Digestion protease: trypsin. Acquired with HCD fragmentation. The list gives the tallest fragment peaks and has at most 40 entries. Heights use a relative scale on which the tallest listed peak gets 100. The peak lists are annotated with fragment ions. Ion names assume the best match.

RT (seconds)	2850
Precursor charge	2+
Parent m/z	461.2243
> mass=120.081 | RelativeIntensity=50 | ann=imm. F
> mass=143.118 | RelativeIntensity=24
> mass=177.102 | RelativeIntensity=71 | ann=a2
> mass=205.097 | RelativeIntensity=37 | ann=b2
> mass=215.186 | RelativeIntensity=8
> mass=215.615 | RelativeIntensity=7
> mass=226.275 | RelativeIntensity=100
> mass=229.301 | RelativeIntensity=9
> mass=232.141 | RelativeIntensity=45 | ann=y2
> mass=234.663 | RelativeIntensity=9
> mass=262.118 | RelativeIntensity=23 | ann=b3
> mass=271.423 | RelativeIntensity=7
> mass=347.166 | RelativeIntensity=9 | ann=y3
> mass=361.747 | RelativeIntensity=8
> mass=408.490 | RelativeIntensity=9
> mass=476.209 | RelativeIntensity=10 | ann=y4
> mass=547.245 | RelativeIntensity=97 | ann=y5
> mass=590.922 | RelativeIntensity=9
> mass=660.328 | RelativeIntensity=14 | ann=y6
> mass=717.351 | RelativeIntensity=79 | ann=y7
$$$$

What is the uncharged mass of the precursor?
Computed: 920.434 Da. Method: (m/z − 1.00728) × 2.

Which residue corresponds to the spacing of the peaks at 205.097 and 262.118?
Subtraction gives 57.021, which matches the residue mass of glycine (G) (57.021).

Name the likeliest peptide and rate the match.
1. GFGIAEDGR - high, 99%

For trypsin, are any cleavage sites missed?
None were missed.